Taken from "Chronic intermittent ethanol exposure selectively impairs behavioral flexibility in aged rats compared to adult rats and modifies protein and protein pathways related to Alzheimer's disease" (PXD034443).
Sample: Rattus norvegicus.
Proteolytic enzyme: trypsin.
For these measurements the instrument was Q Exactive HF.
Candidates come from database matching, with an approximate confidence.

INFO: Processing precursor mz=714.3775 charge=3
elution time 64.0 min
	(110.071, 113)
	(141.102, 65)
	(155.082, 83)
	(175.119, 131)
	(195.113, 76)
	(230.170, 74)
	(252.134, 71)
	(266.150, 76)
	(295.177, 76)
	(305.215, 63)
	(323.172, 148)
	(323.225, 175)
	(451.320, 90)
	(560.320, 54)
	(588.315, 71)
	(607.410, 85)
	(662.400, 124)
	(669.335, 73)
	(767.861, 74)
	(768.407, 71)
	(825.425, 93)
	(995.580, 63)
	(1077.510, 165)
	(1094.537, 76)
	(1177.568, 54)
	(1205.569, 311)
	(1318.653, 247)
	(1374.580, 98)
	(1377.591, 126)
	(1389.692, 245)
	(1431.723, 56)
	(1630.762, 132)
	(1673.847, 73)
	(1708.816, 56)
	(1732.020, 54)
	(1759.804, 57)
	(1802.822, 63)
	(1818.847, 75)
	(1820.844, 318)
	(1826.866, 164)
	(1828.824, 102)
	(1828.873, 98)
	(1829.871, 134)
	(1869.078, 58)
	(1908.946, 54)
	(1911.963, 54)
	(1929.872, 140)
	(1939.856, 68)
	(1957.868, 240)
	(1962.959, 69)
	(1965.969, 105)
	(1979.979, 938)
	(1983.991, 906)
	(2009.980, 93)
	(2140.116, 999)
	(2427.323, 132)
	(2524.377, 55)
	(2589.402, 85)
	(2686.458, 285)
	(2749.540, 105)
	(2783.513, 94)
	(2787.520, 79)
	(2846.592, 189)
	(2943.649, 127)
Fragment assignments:
451.320,y1
607.410,y3
1431.723,y10
1673.847,y12
305.215,cleaved tag
Best hit: [TMTpro]-YLEC[Carbamidomethyl]SALQQDGVK[TMTpro] plus a sodium ion in place of a proton (+21.982 Da), site not determined
Estimated confidence: 0.25
Alternatives: none of these 0.75